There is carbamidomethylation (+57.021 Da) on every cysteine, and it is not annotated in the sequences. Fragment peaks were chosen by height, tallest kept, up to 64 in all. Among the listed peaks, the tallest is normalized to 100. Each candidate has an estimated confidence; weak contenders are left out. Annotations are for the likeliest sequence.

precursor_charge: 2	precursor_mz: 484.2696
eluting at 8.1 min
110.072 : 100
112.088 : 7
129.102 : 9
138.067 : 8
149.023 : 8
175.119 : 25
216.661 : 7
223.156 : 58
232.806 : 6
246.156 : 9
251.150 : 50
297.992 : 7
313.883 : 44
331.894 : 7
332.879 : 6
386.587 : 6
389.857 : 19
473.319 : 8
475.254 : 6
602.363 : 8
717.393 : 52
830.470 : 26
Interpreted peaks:
175.119 → y1
246.156 → y2
473.319 → y4
602.363 → y5
717.393 → y6
830.470 → y7
251.150 → b2
223.156 → a2
110.072 → H immonium
112.088 → R-NH3 immonium
Suggested sequence: HLDEKVAR [99%]
PTMs: none
Intensity explained: 72%
Bonds covered: 6 of 7
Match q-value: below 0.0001
Protein's organism: Frankia alni
Order not fixed by the main ion series: K5-V6

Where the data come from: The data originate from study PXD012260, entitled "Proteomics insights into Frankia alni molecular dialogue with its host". The biological material was derived from Frankia alni ACN14a. Conditions of this sample: strain: ACN14a. Digestion was done with trypsin. The experiment used Q Exactive as its mass spectrometer.